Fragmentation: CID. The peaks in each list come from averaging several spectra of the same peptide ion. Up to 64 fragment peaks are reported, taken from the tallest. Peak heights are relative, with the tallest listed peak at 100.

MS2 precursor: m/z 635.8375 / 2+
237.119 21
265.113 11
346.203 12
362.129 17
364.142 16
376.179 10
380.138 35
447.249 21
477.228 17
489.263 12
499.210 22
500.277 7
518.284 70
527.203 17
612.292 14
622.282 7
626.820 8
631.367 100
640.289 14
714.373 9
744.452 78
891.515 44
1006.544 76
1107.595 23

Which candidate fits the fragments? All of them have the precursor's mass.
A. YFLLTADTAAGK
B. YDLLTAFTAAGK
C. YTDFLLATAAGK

YTDFLLATAAGK, choice C. In terms of matched b and y ions, the counts are 3 for A, 3 for B and 12 for C.

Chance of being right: 0.99
Matched peaks:
| m/z | ion |
|---|---|
| 631.367 | y7 |
| 744.452 | y8 |
| 1006.544 | y10 |
| 518.284 | y6 |
| 891.515 | y9 |
| 380.138 | b3 |
| 1107.595 | y11 |
| 499.210 | a4 |
| 237.119 | a2 |
| 447.249 | y5 |
| 362.129 | b3-18 |
| 527.203 | b4 |
| 477.228 | int TDFL |
| 364.142 | int TDF |
| 612.292 | a5 |
| 640.289 | b5 |
| 346.203 | y4 |
| 489.263 | int DFLL |
| 265.113 | b2 |
| 376.179 | int DFL |
| 626.820 | prec-18^2 |
| 622.282 | b5-18 |
| 500.277 | y6-18 |